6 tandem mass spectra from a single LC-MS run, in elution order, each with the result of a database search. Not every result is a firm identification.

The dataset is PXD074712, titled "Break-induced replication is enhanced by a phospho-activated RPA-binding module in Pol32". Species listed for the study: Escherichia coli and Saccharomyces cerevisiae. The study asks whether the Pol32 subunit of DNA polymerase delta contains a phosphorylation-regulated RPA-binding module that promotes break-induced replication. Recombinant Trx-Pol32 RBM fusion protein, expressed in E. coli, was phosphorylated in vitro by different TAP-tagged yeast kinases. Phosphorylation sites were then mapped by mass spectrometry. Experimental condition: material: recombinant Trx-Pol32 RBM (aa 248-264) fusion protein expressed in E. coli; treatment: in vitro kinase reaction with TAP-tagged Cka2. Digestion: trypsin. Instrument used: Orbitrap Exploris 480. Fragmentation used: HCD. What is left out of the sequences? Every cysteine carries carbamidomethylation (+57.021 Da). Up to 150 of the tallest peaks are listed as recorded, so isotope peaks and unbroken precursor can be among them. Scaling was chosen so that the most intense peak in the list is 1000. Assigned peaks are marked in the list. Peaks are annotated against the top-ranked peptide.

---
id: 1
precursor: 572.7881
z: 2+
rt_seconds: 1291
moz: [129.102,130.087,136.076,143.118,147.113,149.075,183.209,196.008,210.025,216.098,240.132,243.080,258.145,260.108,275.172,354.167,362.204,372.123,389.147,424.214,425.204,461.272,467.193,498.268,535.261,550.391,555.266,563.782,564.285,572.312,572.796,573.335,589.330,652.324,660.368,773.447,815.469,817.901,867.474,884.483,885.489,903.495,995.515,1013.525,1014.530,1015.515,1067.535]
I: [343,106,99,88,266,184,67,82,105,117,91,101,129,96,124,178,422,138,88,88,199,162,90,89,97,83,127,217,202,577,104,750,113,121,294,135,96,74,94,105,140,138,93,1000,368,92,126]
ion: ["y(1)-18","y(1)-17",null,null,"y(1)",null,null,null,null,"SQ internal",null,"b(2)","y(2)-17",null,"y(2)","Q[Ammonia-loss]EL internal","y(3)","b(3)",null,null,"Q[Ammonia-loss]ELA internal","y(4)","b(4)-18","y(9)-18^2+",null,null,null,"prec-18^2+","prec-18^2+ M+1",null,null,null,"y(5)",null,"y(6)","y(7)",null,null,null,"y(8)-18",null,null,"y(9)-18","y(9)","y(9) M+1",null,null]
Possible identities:
- MQ[Ammonia-loss]ELAQVSQK [fair, 75%]
- anything else [speculative, 25%]

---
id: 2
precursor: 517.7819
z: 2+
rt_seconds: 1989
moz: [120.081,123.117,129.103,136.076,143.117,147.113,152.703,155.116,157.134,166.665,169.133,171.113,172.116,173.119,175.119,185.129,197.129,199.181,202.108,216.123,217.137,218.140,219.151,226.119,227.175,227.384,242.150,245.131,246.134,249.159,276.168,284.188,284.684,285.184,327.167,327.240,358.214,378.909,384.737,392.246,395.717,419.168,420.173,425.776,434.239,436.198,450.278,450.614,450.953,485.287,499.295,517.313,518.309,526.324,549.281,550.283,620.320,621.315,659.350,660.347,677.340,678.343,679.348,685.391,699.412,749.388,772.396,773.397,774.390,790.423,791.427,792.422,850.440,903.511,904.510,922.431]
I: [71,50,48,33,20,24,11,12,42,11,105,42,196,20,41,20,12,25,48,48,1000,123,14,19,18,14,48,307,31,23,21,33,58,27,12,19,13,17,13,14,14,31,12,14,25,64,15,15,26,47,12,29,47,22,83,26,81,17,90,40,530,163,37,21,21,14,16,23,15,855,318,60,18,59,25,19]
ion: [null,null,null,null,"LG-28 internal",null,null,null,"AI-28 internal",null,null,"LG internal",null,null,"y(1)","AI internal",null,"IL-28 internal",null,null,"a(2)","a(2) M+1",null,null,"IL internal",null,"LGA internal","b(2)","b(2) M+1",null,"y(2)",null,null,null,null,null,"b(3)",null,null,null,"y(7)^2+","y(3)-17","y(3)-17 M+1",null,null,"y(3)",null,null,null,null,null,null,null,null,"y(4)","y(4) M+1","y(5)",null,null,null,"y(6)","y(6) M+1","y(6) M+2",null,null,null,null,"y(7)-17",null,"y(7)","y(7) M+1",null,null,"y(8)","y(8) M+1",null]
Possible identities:
- MILGAICTR [good, 90%]
Calculated mass: 1033.5413 Da
Precursor mass error: +7.7 ppm
Protein match: Lipoyl synthase (lipA, P60718)
Stretches of unproven order: none

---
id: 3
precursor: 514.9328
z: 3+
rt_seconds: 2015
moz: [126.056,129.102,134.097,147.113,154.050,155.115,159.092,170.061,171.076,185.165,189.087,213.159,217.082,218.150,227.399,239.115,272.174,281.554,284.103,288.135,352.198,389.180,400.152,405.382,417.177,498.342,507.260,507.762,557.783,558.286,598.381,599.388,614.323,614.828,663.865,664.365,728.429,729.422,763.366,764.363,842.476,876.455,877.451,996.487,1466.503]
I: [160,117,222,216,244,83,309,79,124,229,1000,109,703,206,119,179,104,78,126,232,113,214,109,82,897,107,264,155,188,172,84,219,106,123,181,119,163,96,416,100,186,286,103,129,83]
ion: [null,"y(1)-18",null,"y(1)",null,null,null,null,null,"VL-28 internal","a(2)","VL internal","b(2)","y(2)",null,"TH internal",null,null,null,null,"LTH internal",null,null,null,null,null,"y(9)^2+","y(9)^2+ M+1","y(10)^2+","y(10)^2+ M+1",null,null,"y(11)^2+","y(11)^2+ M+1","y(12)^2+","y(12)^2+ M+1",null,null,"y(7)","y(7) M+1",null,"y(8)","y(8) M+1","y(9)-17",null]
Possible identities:
- SEVLTHIGN[Deamidated]EMLAK [good, 90%]
Calculated mass: 1541.7759 Da
Precursor mass error: +0.4 ppm
Protein match: PTS system galactitol-specific EIIA component (gatA, P69814)
Stretches of unproven order: S1-E2, G8-L12

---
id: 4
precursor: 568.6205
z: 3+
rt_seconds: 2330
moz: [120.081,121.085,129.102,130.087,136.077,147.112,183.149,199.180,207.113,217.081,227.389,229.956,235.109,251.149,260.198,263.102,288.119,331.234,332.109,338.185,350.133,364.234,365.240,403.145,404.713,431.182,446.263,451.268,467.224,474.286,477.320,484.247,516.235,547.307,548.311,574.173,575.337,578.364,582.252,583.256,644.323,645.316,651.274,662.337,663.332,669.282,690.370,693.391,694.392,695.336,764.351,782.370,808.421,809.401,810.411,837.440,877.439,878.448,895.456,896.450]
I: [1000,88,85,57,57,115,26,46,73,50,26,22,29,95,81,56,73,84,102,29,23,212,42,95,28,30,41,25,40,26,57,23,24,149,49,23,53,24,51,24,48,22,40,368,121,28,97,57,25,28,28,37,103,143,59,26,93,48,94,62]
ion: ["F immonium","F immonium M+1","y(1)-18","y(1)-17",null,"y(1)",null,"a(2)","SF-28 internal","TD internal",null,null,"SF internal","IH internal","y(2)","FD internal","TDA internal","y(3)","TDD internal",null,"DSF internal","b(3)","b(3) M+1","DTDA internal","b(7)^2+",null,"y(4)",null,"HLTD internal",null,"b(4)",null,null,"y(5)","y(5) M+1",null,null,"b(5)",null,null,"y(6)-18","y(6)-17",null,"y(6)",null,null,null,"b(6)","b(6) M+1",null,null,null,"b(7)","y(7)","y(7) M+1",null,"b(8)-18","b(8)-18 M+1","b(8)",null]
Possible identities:
- IIHLTDDSFDTDALK [fair, 75%]
- anything else [speculative, 25%]

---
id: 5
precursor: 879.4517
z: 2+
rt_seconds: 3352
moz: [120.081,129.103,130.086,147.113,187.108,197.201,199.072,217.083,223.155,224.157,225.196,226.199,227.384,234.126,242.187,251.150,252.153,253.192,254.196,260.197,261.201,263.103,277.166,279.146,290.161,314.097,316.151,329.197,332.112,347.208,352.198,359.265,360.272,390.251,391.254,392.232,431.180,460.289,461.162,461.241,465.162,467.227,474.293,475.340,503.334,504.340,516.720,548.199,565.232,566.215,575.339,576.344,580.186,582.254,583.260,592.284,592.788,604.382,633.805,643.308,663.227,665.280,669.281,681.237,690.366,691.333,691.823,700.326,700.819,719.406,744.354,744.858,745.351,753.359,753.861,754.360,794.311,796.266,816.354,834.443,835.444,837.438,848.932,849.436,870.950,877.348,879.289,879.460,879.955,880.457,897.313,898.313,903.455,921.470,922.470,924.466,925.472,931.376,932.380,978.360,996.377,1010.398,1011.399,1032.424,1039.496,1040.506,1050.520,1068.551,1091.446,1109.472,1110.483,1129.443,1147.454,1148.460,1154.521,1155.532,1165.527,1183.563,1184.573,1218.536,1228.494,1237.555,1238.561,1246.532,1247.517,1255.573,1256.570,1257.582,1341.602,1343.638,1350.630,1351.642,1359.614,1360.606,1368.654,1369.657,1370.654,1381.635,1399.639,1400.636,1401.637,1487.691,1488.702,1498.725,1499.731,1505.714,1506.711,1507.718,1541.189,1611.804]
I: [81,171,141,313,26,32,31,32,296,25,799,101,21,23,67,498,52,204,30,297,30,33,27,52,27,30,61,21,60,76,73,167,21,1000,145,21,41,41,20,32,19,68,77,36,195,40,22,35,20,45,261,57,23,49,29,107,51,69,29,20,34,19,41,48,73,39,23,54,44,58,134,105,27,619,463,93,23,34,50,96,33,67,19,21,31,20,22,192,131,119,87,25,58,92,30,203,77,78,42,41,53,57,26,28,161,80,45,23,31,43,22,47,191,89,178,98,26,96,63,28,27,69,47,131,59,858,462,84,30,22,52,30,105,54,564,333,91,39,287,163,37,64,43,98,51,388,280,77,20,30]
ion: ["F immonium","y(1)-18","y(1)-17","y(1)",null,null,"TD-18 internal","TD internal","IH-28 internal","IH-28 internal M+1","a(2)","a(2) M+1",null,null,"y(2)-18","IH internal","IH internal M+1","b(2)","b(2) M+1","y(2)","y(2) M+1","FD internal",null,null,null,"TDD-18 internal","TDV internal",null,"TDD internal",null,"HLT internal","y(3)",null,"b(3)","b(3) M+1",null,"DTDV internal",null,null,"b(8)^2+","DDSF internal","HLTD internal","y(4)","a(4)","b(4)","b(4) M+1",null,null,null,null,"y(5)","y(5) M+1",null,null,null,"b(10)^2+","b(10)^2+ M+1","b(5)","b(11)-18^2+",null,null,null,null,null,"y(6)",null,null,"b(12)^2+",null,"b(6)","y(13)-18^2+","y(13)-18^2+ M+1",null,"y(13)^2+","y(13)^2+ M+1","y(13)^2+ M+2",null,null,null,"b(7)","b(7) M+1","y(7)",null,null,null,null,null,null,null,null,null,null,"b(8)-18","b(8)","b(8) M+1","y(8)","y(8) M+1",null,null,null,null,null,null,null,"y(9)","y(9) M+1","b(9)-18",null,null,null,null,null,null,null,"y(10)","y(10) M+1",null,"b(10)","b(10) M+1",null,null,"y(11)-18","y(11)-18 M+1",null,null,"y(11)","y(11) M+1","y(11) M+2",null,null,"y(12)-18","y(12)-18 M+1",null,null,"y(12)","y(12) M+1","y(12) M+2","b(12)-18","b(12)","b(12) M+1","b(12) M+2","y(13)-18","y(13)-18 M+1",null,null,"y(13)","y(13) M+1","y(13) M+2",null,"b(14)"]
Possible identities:
- [Delta:H(2)C(2)]-IIHLTDDSFDTDVLK [fair, 75%]
- anything else [speculative, 25%]

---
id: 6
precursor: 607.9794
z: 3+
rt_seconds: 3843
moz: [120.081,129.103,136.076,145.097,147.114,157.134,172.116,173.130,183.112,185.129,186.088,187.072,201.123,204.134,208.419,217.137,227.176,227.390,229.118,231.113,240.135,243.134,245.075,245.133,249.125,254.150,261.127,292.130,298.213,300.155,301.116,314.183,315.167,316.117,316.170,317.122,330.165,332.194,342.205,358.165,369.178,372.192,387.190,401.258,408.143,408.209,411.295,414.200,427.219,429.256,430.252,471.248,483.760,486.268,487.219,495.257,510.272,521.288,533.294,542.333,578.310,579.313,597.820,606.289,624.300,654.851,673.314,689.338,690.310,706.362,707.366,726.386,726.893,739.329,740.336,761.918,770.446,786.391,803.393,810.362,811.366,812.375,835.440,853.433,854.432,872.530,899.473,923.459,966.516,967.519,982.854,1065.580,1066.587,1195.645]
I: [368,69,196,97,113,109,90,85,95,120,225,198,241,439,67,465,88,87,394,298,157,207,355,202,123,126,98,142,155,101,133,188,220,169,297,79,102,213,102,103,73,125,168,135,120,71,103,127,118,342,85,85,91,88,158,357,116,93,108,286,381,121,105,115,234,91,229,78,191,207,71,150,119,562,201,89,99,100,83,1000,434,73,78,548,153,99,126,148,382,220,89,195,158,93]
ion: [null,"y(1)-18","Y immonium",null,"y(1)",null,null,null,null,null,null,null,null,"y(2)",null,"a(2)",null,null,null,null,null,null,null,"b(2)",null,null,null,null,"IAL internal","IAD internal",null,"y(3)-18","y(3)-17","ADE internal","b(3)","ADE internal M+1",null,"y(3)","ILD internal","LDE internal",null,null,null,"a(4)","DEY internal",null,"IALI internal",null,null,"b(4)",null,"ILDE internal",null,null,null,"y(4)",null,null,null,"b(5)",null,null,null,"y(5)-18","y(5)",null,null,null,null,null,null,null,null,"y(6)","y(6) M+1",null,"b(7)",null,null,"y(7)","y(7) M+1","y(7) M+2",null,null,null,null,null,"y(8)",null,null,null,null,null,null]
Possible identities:
- MIALILDEIADEYQGK [fair, 75%]
- anything else [speculative, 25%]